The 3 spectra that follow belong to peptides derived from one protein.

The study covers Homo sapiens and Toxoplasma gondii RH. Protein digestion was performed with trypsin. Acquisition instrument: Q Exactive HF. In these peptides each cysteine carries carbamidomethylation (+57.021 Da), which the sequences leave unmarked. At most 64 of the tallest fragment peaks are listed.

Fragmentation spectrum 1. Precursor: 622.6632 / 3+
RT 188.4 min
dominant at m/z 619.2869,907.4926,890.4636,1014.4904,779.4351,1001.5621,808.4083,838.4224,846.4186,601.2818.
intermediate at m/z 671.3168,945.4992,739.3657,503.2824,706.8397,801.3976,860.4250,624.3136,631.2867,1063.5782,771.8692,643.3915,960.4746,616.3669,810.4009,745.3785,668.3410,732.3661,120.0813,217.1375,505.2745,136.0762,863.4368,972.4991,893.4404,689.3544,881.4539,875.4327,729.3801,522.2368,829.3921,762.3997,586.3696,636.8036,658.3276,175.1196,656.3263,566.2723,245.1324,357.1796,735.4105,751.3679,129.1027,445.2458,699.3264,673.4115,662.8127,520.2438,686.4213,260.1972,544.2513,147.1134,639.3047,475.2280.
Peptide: MLIDTTQGVQYLNEIK
Est. probability: 99%
Fragment assignments:
129.1027,y1-H2O
136.0762,Imm-Y
147.1134,y1
217.1375,a2
245.1324,b2
260.1972,y2
357.1796,int LNE
445.2458,y7-H2O^2
503.2824,y4
520.2438,int YLNE
616.3669,y5
762.3997,y6-NH3
779.4351,y6
860.4250,b8
890.4636,y7-NH3
907.4926,y7
1063.5782,y9

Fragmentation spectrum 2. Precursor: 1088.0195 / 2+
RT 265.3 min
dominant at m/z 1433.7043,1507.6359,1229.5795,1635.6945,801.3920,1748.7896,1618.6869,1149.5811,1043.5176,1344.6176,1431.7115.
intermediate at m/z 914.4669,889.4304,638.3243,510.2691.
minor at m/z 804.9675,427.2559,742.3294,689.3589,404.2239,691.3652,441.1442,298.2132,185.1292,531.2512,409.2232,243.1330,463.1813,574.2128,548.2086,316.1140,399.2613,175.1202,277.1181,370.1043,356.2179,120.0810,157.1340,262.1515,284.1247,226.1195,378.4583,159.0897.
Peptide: ALLELQM(+31.99)DGEEIYQTFSR
Est. probability: 90%
Fragment assignments:
120.0810,Imm-F
157.1340,a2
175.1202,y1
185.1292,b2
243.1330,int LE
262.1515,y2
298.2132,b3
316.1140,int GEE
356.2179,int LLE
399.2613,a4
409.2232,y3
427.2559,b4
510.2691,y4
638.3243,y5
801.3920,y6
914.4669,y7
1043.5176,y8
1229.5795,y10
1344.6176,y11
1507.6359,y12
1618.6869,y13-NH3
1635.6945,y13
1748.7896,y14

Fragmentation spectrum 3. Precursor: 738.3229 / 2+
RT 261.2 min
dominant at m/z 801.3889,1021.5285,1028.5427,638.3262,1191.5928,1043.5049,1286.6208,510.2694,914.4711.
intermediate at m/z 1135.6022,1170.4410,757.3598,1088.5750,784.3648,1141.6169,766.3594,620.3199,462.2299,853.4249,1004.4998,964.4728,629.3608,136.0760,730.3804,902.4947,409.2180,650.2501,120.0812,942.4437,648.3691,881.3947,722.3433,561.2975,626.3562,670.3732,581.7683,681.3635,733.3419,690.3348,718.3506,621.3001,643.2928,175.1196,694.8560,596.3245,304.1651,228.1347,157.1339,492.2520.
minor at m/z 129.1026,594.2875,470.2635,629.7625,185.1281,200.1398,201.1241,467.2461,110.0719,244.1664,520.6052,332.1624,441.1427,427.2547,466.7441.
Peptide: MDGEEIYQTFSR
Est. probability: 90%
Fragment assignments:
120.0812,Imm-F
136.0760,Imm-Y
175.1196,y1
409.2180,y3
492.2520,y4-H2O
510.2694,y4
620.3199,y5-H2O
621.3001,y5-NH3
638.3262,y5
784.3648,y6-NH3
801.3889,y6
914.4711,y7
1043.5049,y8

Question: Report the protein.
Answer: Elongation factor 2, putative (BN1205_043820, B6KID3, Toxoplasma gondii).

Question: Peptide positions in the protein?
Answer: ALLELQMDGEEIYQTFSR (157-174), MDGEEIYQTFSR (163-174), MLIDTTQGVQYLNEIK (635-650).

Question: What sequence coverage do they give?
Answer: Residues covered: 34; residues in the protein: 832; coverage: 4%.